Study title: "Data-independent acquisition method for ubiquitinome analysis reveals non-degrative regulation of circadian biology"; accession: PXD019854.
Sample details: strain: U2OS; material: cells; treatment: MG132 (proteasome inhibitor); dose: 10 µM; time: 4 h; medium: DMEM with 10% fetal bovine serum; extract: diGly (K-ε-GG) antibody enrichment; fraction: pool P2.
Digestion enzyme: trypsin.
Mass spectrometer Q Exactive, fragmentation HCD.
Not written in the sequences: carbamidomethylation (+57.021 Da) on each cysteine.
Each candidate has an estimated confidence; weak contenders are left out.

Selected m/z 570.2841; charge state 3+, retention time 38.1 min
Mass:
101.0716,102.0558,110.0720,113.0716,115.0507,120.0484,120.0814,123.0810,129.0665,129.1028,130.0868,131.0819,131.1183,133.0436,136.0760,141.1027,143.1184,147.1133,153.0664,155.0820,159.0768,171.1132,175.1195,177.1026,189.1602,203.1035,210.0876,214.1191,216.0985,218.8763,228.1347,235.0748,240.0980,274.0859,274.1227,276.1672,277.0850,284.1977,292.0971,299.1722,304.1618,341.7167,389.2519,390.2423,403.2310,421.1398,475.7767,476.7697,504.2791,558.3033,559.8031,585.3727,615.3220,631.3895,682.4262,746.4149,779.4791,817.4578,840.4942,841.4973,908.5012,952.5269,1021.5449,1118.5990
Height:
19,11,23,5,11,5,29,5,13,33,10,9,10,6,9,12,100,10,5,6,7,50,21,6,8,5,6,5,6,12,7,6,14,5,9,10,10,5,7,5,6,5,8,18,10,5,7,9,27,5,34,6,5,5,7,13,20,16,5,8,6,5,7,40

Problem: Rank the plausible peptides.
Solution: VAGSM[Oxidation]EPGFAK[GG]TVER (99%)

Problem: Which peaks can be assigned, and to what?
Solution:
* 175.12 = y1
* 304.16 = y2
* 403.23 = y3
* 504.28 = y4
* 746.41 = y5
* 817.46 = y6
* 1021.54 = y8
* 1118.60 = y9
* 559.80 = y9(2+)
* 171.11 = b2
* 228.13 = b3
* 615.32 = y10-H2O(2+)
* 143.12 = a2
* 101.07 = internal AG-CO
* 129.07 = internal AG
* 155.08 = internal PG
* 216.10 = internal AGS
* 235.07 = internal SM[Oxidation]
* 274.09 = internal GSM[Oxidation]-H2O
* 277.09 = internal M[Oxidation]E
* 292.10 = internal GSM[Oxidation]
* 421.14 = internal GSM[Oxidation]E
* 102.06 = immonium E
* 120.08 = immonium F

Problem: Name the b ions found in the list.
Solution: b2 and b3.

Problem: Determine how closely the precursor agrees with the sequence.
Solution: Error in ppm: +3.2 (calculated m/z 570.2823).

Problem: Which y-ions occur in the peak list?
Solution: y1, y2, y3, y4, y5, y6, y8 and y9.